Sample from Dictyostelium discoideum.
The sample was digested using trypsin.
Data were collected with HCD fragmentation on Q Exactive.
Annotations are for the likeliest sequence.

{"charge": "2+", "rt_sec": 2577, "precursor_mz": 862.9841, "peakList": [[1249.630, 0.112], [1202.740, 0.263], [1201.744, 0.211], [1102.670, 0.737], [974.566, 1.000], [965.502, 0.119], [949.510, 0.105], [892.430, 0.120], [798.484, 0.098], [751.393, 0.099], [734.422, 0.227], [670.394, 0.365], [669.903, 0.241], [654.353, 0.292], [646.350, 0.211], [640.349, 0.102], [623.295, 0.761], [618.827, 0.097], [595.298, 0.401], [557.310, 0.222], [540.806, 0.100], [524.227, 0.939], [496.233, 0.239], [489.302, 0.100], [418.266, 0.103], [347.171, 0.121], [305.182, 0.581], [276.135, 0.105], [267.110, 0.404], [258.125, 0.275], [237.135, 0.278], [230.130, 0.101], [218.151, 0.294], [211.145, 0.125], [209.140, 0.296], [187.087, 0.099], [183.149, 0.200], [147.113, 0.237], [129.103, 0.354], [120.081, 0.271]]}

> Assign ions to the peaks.
120.08 imm F, 129.10 y1-H2O+, 147.11 y1+, 183.15 internal PI-CO, 209.14 internal HV-CO, 211.15 internal PI, 218.15 y2+, 230.13 a2+, 237.14 internal HV, 258.13 b2+, 267.11 internal EH, 276.14 internal FQ, 305.18 y3+, 347.17 internal FQA, 418.27 y4+, 489.30 y5+, 496.23 a4+, 524.23 b4+, 557.31 internal PIFQA, 595.30 a5+, 618.83 b10++, 623.30 b5+, 654.35 b11++, 669.90 y12++, 670.39 internal PIFQAI, 734.42 y13++, 751.39 b6+, 974.57 y9+, 1102.67 y10+, 1201.74 y11+, 1202.74 y11+ iso1

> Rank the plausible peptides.
AWEHVKPIFQAISAK
Confidence in the match: firm

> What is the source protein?
6-phosphogluconate dehydrogenase, decarboxylating (gnd, Q8TA03), residues 151 to 165.

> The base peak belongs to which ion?
The ion at m/z 974.566 is y9+, corresponding to the last 9 residues (PIFQAISAK), charge 1+.

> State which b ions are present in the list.
b2, b4, b5, b6, b10 and b11.

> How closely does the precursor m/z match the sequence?
Computed m/z 862.9778, giving +7.3 ppm error.